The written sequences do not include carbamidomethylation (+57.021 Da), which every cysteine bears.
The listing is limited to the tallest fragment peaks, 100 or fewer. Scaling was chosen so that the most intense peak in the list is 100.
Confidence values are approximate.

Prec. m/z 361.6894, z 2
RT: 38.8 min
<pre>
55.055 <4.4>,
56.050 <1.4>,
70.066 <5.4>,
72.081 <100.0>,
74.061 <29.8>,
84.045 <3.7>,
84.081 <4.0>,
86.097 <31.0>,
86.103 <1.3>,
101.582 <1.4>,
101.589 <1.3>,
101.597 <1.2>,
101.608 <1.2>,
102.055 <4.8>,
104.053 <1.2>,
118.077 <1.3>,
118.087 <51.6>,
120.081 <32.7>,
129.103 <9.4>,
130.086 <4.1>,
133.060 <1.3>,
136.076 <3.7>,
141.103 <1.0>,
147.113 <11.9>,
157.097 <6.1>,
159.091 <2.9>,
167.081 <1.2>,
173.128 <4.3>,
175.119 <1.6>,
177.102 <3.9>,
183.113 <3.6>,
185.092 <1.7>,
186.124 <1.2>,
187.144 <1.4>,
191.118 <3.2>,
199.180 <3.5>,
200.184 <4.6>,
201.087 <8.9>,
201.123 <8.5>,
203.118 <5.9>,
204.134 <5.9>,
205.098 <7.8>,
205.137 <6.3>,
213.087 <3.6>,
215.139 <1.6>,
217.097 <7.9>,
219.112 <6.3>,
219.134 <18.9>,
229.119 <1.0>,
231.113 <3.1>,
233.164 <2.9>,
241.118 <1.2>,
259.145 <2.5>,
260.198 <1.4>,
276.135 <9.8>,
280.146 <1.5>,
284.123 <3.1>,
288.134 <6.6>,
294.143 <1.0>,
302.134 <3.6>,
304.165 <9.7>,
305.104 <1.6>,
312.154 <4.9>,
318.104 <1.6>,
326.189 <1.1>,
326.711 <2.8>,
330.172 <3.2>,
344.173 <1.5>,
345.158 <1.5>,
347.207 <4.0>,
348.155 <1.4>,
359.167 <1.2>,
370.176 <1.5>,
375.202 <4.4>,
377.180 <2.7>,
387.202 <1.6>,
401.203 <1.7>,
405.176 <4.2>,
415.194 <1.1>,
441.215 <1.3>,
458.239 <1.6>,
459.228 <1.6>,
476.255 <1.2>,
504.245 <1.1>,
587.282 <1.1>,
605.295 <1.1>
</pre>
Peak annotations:
m/z 118.09: y1+ +V
m/z 219.13: y2+ +T
m/z 157.10: b2+ +VG
m/z 304.17: b3+ +F
m/z 375.20: b4+ +A
m/z 504.25: b5+ +E
m/z 605.30: b6+ +T
m/z 201.12: y2-H2O+
m/z 401.20: y4-H2O+
m/z 587.28: b6-H2O+
m/z 129.10: a2+
m/z 347.21: a4+
m/z 177.10: int GF-CO
m/z 191.12: int FA-CO
m/z 201.09: int AE
m/z 205.10: int GF
m/z 219.11: int FA
m/z 276.14: int GFA
m/z 284.12: int AET-H2O
m/z 302.13: int AET
m/z 348.16: int FAE
m/z 405.18: int GFAE
m/z 72.08: imm V
m/z 74.06: imm T
m/z 84.05: imm E-H2O
m/z 102.06: imm E
m/z 120.08: imm F
Proposed sequence: VGFAETV (strong, 95%)
Molecular formula: C33H51N7O11
Calculated monoisotopic mass: 721.3647 Da
Precursor error: -0.6 ppm
Share of listed intensity explained: 64%
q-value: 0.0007
Protein match: Peptidase A1 domain-containing protein (PSYICH_LOCUS2317, A0A9P0CCU8)
Protein positions: 379-385
Species: Psylliodes chrysocephalus
Observed mass: 721.364 Da
Stretches of unproven order: V1-G2

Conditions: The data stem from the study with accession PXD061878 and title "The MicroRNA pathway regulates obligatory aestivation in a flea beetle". Organism of origin: Psylliodes chrysocephalus. Experimental condition: material: whole body, adult females (pool of 4). The enzyme used for digestion was trypsin. Peptides were fragmented with HCD and the spectra were recorded on Q Exactive.